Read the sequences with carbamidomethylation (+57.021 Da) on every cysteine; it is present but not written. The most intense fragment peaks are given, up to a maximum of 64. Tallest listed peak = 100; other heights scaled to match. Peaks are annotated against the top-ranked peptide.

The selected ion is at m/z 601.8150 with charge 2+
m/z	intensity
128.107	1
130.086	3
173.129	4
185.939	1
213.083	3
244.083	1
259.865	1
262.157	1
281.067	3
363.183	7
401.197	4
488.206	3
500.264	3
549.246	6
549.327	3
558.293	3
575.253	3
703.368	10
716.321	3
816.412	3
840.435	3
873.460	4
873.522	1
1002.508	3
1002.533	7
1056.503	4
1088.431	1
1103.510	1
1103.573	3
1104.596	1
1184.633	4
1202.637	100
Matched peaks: 130.086 (y1-NH3), 173.129 (a2), 363.183 (y3), 401.197 (b4), 500.264 (b5), 575.253 (y5), 703.368 (y6), 840.435 (b8), 873.460 (y8), 1002.508 (y9), 1056.503 (b10)
Call: VTEAVKPDSEK, very high, 99%
Elemental formula: C51H87N13O20; Monoisotopic mass: 1201.6190 Da; Precursor mass error: -3.0 ppm; Cleavages seen: 7 of 10; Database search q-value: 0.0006; Observed mass: 1201.615 Da

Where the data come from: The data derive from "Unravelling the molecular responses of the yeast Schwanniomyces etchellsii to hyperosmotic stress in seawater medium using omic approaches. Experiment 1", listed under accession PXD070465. Sample details: organism: Schwanniomyces etchellsii; strain: CECT 11406; material: yeast cells. Digestion of the proteins employed trypsin. MS/MS acquired on TripleTOF 6600+.